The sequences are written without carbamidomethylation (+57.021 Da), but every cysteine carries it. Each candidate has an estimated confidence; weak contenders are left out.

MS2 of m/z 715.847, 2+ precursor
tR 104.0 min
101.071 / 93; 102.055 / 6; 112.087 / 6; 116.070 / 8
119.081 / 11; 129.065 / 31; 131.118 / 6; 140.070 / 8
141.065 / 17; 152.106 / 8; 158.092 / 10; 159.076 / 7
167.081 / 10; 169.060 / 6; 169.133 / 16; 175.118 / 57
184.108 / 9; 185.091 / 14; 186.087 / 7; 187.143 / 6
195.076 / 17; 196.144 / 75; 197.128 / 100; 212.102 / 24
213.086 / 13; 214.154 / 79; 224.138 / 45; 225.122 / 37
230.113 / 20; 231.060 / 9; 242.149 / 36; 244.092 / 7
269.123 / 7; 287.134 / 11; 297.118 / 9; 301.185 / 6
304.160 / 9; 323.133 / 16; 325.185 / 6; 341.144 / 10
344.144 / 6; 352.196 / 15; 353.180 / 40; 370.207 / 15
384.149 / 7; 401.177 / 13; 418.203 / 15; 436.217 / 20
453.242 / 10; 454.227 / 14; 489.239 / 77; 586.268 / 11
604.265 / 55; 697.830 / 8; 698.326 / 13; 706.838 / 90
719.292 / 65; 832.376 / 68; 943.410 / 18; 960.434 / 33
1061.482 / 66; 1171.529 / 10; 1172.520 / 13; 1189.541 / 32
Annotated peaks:
175.118 y1
304.160 y2
418.203 y3
489.239 y4
604.265 y5
719.292 y6
832.376 y7
960.434 y8
1061.482 y9
1189.541 y10
242.149 b2
370.207 b3
158.092 y1-NH3
287.134 y2-NH3
401.177 y3-NH3
943.410 y8-NH3
1171.529 y10-H2O
1172.520 y10-NH3
224.138 b2-H2O
225.122 b2-NH3
352.196 b3-H2O
353.180 b3-NH3
453.242 b4-H2O
454.227 b4-NH3
101.071 a1
214.154 a2
706.838 prec-H2O++
186.087 int AN
212.102 int QT-H2O
230.113 int QT
231.060 int DD
244.092 int NE
344.144 int LDD
102.055 E immonium
112.087 R-NH3 immonium
Peptide call: QLQTQLDDANER - firm
Modifications: none
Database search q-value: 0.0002
Protein match: BMA-MYO-3 (Bma-myo-3, A0A1P6BIP7)
Location: 1912-1923
Organism: Brugia malayi
Observed mass: 1429.679 Da
Residues the ladder does not order: Q1-L2

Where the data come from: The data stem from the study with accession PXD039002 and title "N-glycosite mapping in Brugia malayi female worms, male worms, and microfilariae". The sample is from Brugia malayi. Sample details: material: whole worms; time: adult male; treatment: PNGase F deglycosylation in 18O water; extract: total tryptic peptides (no enrichment). Peptides were generated by digestion with trypsin. Data acquired on Q Exactive.